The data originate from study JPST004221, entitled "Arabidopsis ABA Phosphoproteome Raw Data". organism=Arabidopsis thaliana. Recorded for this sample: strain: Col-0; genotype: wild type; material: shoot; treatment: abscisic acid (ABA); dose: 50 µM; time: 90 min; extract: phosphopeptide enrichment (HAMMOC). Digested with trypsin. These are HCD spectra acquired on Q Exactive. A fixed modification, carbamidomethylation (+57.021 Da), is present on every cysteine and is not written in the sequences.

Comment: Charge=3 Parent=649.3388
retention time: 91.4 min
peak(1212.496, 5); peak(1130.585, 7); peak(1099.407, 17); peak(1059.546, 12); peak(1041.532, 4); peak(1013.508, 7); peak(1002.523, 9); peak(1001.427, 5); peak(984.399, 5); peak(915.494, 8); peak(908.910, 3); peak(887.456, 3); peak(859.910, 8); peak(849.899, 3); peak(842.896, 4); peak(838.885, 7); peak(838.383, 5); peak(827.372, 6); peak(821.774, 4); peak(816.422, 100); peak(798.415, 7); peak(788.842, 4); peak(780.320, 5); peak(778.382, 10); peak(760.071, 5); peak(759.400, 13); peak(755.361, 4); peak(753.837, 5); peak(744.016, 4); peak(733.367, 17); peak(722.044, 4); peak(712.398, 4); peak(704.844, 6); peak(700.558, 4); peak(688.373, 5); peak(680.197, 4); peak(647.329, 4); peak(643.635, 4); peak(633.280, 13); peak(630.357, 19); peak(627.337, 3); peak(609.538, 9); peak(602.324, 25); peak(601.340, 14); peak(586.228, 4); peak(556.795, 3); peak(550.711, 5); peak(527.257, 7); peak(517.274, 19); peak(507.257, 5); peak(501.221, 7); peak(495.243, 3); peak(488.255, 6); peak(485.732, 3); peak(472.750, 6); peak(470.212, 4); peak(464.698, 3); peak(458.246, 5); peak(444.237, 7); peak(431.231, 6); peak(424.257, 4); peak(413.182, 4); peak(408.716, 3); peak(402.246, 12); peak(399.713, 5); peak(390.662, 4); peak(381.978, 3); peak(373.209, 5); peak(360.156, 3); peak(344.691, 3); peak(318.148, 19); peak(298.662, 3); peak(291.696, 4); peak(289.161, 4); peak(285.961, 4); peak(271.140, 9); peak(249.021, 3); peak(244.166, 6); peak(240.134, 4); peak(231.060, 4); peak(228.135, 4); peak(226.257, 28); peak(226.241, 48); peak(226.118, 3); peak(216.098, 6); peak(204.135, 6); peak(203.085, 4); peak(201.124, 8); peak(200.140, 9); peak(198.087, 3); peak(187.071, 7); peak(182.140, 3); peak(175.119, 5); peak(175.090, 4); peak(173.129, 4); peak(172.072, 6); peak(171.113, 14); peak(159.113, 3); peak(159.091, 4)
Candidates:
* AVM[+15.9949]IGLSQAGSVGEIDINR [99%]
Cleavages seen: 17 of 18; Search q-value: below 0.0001; Order taken from the database: A1-V2
Ions assigned: b2 171.113; y1 175.119; internal-AGS-H2O 198.087; internal-AGS 216.098; y2 289.161; b3 318.148; y7-H2O^2+ 399.713; y3 402.246; y7^2+ 408.716; b5-CH4SO 424.257; b4 431.231; y8^2+ 458.246; b5 488.255; y4 517.274; y11-H2O^2+ 556.795; b6 601.340; y5 630.357; b7 688.373; y6 759.400; b8-H2O 798.415; b8 816.422; b9 887.456; y8 915.494; y9 1002.523; b11-H2O 1013.508; y10-H2O 1041.532; y10 1059.546; b12 1130.585